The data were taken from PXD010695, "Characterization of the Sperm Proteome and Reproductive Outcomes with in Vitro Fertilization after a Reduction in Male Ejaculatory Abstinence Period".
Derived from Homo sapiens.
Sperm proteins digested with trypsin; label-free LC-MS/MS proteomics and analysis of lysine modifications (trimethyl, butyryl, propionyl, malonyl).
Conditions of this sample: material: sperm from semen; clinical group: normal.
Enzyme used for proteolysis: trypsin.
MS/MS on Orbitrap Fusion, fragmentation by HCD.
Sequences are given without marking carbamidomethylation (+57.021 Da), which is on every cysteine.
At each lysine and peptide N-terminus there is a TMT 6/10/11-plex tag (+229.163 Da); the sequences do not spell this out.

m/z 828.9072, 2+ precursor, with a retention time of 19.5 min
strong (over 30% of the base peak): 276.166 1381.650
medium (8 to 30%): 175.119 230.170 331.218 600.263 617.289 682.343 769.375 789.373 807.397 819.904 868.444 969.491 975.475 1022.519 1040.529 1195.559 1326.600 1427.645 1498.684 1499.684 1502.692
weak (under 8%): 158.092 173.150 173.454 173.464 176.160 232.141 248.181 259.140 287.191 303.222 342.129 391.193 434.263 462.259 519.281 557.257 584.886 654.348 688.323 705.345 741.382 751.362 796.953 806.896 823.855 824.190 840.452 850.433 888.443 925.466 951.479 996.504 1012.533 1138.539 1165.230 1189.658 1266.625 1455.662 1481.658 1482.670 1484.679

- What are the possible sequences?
  TMGYSVTAPEDTR
ID confidence: 0.99

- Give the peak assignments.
  y2 276.166; b11 1381.650; b8 1040.529; whole tag 230.170; b7 969.491; b1 331.218; b6 868.444; b5 769.375; y11 1195.559; y12 1326.600; b4 682.343; y5-NH3 600.263; y1 175.119; p-H2O^2 819.904; y9 975.475; b8-H2O 1022.519; y5 617.289; y7 789.373; b2 462.259; a4 654.348; b3 519.281; y6 688.323; y3 391.193; a1 303.222; b6-H2O 850.433; y2-NH3 259.140; internal PED 342.129; a8 1012.533; b7-H2O 951.479; y8 888.443; a6 840.452; y10 1138.539; b10 1266.625; a2 434.263; b5-H2O 751.362; y1-NH3 158.092; a5 741.382

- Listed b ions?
  b1, b2, b3, b4, b5, b6, b7, b8, b10 and b11.

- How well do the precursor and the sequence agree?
  The mass error is -1.8 ppm, as the calculated m/z is 828.9087.

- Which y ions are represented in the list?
  y1, y2, y3, y5, y6, y7, y8, y9, y10, y11 and y12.

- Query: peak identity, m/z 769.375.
  Assignment for m/z 769.375: b5, i.e. the first 5 residues (TMGYS), charge 1+.